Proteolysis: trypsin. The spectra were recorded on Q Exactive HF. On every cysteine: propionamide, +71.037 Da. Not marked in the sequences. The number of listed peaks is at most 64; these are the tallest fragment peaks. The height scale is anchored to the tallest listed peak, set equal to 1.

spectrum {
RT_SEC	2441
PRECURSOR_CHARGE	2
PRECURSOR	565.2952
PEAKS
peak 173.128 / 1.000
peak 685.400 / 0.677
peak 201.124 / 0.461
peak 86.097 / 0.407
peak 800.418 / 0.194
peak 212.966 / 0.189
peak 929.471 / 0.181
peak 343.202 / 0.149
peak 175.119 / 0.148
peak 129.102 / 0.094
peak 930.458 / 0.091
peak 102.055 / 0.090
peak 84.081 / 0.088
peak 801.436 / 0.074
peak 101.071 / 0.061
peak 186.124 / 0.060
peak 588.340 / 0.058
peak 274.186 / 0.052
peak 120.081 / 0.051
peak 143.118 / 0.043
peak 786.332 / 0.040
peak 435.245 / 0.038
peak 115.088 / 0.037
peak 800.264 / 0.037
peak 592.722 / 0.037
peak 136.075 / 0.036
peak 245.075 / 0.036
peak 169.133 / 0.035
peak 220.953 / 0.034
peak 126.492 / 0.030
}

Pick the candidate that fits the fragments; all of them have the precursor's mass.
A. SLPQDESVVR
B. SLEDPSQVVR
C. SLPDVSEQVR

The answer is B. Ion matches (b and y): 4 for A, 8 for B and 4 for C.

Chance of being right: 99%
Marked peaks: 86.10 -> immonium L/I | 101.07 -> immonium Q | 102.06 -> immonium E | 173.13 -> a2 | 175.12 -> y1 | 201.12 -> b2 | 245.08 -> int(ED) | 274.19 -> y2 | 343.20 -> y6++ | 588.34 -> y5 | 685.40 -> y6 | 800.42 -> y7 | 929.47 -> y8